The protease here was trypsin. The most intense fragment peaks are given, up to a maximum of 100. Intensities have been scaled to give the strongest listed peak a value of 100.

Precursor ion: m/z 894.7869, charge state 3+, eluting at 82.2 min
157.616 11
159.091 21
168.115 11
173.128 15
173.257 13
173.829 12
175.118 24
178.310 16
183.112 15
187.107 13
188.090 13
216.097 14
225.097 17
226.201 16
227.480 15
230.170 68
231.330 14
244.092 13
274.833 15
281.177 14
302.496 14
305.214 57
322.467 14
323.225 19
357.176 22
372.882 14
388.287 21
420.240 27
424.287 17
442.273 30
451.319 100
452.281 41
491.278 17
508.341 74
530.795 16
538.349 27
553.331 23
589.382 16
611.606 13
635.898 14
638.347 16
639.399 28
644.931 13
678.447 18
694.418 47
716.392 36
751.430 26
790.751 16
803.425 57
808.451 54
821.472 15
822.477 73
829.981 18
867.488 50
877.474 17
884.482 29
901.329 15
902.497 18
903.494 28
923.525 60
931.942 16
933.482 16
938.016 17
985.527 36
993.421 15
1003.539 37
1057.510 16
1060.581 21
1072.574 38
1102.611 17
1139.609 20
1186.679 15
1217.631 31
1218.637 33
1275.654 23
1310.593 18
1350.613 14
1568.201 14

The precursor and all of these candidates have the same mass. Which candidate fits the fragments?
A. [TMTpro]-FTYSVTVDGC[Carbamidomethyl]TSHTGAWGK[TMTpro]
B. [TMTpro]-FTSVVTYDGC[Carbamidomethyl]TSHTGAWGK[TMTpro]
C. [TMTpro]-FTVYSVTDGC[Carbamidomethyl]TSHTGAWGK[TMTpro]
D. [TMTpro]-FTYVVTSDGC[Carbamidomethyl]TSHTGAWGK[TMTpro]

Answer: A
Matched ions (b and y): 15 for A, 11 for B, 12 for C and 12 for D.

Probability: 99%
Labelled peaks:
m/z 451.32: y1
m/z 508.34: y2
m/z 694.42: y3
m/z 822.48: y5
m/z 923.53: y6
m/z 1060.58: y7
m/z 530.80: y7^2
m/z 452.28: b1
m/z 553.33: b2
m/z 716.39: b3
m/z 803.43: b4
m/z 902.50: b5
m/z 1003.54: b6
m/z 1102.61: b7
m/z 1217.63: b8
m/z 884.48: b5-H2O
m/z 985.53: b6-H2O
m/z 424.29: a1
m/z 159.09: W immonium
m/z 305.21: cleaved tag
m/z 1218.64: b8 iso1